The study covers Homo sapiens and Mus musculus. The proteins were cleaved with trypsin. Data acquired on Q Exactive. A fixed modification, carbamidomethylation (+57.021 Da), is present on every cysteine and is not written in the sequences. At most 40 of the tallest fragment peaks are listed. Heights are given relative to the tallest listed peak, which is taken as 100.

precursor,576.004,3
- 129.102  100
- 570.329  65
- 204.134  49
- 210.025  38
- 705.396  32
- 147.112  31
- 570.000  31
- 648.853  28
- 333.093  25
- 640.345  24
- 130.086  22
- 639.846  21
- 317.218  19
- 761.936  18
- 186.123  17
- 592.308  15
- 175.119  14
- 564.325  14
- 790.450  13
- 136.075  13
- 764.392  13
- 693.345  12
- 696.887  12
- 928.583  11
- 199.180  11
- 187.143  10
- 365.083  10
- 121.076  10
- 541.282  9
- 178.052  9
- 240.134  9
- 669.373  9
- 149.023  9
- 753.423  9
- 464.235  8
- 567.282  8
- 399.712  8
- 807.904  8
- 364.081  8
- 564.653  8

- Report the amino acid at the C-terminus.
  K, lysine.

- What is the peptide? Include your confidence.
  #1 QRQQKEEQKIILGK	almost certain

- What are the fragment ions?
  129.102 = y1-H2O+ | 130.086 = y1-NH3+ | 147.112 = y1+ | 186.123 = y2-H2O+ | 204.134 = y2+ | 317.218 = y3+ | 399.712 = b6++ | 464.235 = b7++ | 541.282 = b4+ | 570.000 = parent-H2O+++ | 570.329 = parent-NH3+++ | 592.308 = b9++ | 639.846 = b10-H2O++ | 640.345 = b10-NH3++ | 648.853 = b10++ | 669.373 = b5+ | 696.887 = b11-NH3++ | 705.396 = b11++ | 753.423 = b12-NH3++ | 761.936 = b12++ | 790.450 = b13++ | 928.583 = y8+

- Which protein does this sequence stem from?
  Arginine and glutamate-rich protein 1 (ARGLU1, Q9NWB6, Homo sapiens), residues 245 to 258 (other genes whose proteins hold it: 1).

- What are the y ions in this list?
  y1, y2, y3 and y8.

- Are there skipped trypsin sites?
  3; cleavage was missed after R2, K5 and K9.

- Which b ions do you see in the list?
  b4, b5, b6, b7, b9, b10, b11, b12 and b13.